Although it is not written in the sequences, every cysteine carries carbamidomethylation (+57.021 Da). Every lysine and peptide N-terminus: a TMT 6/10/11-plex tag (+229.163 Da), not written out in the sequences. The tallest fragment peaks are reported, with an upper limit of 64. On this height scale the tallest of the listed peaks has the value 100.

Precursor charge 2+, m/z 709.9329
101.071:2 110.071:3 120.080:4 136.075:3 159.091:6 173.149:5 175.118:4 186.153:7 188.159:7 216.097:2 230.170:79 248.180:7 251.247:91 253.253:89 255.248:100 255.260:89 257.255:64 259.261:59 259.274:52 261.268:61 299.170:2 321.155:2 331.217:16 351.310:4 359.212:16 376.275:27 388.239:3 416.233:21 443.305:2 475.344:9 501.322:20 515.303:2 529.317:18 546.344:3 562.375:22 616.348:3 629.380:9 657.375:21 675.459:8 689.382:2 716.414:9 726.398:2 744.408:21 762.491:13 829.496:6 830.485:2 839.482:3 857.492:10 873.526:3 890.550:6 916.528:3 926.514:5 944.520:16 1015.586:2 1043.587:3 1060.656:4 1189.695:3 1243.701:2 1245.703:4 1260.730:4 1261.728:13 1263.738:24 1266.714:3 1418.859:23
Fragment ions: 376.28: y1; 475.34: y2; 562.38: y3; 675.46: y4; 762.49: y5; 890.55: y6; 1060.66: y8; 359.21: b1; 416.23: b2; 529.32: b3; 657.38: b4; 744.41: b5; 857.49: b6; 944.52: b7; 1043.59: b8; 873.53: y6-NH3; 726.40: b5-H2O; 839.48: b6-H2O; 926.51: b7-H2O; 331.22: a1; 388.24: a2; 501.32: a3; 629.38: a4; 716.41: a5; 829.50: a6; 916.53: a7; 1418.86: parent; 299.17: GLQ internal; 101.07: immonium Q; 230.17: cleaved tag
Proposed peptide: EGLQSLSVK
Match confidence: firm, 99%
Lower-ranked matches: none
Modified residues: only the fixed ones | Share of listed intensity explained: 36% | Cleavages seen: 8 of 8 | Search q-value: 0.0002 | Neutral mass: 1417.851 Da | Order not shown by the fragments: none

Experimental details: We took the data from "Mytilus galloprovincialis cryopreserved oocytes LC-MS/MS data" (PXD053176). Material from Mytilus galloprovincialis was analysed. The sample: material: oocytes; multiplexed conditions: seawater control, DMSO 1.5 M, ethylene glycol 1.5 M, each cryoprotectant with flash freezing or monitored slow freezing; fraction: 5. The digest was prepared with trypsin. The instrument was LTQ Orbitrap Elite.